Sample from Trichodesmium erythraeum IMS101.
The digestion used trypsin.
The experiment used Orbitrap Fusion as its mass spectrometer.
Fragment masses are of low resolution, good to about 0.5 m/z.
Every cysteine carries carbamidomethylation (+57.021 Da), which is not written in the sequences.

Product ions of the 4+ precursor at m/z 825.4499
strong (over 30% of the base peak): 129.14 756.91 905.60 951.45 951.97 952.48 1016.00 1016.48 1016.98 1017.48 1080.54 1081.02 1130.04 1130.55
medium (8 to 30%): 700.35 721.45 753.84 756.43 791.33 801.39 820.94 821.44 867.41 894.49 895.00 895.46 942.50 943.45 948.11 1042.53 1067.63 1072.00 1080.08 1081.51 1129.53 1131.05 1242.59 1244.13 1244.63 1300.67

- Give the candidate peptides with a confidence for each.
  VDEDKLLEVVKENFELRPAGIIQNFNLR (99%)

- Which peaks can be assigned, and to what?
  791.33 -> y6, 1242.59 -> y11, 951.97 -> y16²⁺, 1016.48 -> y17²⁺, 1080.54 -> y18²⁺, 1130.04 -> y19²⁺, 1244.13 -> y21²⁺, 1300.67 -> y22²⁺, 867.41 -> y22³⁺, 1067.63 -> y27³⁺, 700.35 -> b6, 1042.53 -> b27³⁺, 756.43 -> b13²⁺ or y13²⁺, 894.49 -> b15²⁺ or y15²⁺

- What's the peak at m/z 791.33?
  The m/z 791.33 peak is y6, meaning the last 6 residues (QNFNLR), charge 1+.

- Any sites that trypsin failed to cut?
  Cleavage was missed after K5 and K11, for a total of 2.

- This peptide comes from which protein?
  S-adenosylmethionine synthase (metK, Q10VU5), residues 342 to 369.

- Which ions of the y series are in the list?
  y6, y11, y16, y17, y18, y19, y21, y22 and y27.